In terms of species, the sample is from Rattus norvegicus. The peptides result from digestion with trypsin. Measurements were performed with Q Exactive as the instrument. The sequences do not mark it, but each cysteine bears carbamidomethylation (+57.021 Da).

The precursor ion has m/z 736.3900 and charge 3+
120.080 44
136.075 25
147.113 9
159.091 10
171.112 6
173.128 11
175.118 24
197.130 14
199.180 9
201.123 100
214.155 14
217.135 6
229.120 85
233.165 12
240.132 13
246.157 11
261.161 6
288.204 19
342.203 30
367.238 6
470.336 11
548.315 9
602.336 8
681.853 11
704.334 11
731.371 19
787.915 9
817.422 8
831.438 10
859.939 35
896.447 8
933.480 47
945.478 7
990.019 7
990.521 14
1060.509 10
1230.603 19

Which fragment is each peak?
120.080 -> F immonium | 136.075 -> Y immonium | 171.112 -> internal VA | 175.118 -> y1 | 201.123 -> a2 | 229.120 -> b2 | 233.165 -> internal LF-28 | 261.161 -> internal LF | 342.203 -> b3 | 548.315 -> y4 | 681.853 -> y11^2+ | 731.371 -> y12^2+ | 787.915 -> y13^2+ | 831.438 -> y14^2+ | 859.939 -> y15^2+ | 933.480 -> y16^2+ | 990.019 -> y17^2+ | 990.521 -> y17^2+ isotope

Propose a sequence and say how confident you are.
1) DLLFGSIVAMEEPTRPIYR | confident